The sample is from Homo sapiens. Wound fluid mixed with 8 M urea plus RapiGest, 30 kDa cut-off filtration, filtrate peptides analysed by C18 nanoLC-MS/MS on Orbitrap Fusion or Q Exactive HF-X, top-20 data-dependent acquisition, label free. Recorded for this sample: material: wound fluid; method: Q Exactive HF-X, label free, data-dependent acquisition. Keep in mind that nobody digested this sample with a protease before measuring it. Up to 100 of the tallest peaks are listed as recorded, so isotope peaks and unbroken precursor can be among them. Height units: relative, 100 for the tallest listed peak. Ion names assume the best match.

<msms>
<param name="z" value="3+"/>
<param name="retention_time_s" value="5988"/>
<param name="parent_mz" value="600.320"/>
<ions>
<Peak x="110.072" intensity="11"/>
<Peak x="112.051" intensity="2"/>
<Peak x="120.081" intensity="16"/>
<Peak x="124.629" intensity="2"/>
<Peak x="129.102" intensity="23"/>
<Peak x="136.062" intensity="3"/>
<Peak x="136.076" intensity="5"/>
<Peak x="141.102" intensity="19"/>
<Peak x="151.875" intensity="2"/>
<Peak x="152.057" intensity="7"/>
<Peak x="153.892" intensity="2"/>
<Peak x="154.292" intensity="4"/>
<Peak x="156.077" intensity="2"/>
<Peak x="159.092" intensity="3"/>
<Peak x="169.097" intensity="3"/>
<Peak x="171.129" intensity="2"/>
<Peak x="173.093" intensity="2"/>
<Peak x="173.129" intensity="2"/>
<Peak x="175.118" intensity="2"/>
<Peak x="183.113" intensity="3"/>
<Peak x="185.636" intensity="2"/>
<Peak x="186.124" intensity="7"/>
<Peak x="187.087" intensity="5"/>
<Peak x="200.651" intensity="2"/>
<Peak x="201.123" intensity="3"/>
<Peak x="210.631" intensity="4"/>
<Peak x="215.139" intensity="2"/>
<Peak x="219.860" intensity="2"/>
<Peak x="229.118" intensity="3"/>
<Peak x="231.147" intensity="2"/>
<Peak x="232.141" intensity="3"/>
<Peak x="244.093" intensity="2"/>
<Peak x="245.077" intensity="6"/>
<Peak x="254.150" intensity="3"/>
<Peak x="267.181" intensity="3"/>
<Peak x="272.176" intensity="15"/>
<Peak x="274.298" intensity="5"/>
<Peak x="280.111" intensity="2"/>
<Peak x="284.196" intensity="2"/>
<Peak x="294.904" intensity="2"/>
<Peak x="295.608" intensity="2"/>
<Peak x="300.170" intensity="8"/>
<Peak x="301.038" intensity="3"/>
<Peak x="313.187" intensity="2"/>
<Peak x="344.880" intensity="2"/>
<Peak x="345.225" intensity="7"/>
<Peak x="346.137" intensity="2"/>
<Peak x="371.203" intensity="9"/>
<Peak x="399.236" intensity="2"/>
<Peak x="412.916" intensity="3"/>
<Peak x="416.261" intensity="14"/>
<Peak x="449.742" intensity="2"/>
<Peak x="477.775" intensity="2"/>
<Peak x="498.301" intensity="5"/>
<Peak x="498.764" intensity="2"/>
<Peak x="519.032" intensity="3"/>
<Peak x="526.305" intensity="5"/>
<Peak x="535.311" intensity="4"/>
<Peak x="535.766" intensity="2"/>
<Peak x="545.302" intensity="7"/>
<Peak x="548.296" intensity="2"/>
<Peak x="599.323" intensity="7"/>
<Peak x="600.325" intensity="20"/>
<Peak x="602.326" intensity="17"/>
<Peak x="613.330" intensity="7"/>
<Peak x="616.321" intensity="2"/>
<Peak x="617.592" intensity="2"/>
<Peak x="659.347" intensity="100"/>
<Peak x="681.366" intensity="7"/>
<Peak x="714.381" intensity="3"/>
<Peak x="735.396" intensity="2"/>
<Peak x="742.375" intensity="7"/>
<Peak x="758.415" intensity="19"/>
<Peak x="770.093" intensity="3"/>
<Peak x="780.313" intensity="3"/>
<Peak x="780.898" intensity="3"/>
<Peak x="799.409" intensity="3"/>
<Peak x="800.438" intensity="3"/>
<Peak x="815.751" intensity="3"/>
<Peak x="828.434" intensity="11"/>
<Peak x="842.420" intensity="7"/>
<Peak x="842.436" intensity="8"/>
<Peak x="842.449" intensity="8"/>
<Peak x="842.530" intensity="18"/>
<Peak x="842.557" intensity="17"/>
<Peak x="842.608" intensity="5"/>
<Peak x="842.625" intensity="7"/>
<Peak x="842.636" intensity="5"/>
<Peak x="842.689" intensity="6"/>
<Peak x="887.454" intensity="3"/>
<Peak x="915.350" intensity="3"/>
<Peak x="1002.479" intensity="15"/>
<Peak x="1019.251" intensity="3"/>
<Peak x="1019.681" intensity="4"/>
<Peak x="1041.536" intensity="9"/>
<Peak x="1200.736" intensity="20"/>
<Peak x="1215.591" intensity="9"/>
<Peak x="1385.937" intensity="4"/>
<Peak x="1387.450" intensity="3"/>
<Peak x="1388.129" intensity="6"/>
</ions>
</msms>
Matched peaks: 659.347 is y7, 758.415 is y8, 602.326 is y6, 1002.479 is y10, 272.176 is a2, 416.261 is y4, 1215.591 is y12, 1041.536 is b9, 371.203 is y8-17(2+), 300.170 is b2, 545.302 is y5, 681.366 is b6-17, 345.225 is y3, 232.141 is y2, 159.092 is Imm-W, 887.454 is y9, 244.093 is int(GGE), 399.236 is b7(2+), 175.118 is y1, 313.187 is int(VNV)
Candidate: LWGKVNVDEVGGEALGR
Conf.: almost certain
Chemical formula: C79H127N23O25
Bond coverage: 12 of 16
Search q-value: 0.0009
From protein: Hemoglobin subunit beta (HBB, P68871)
Species: Homo sapiens
Order not fixed by the main ion series: L1-W2, G3-V5, N6-V7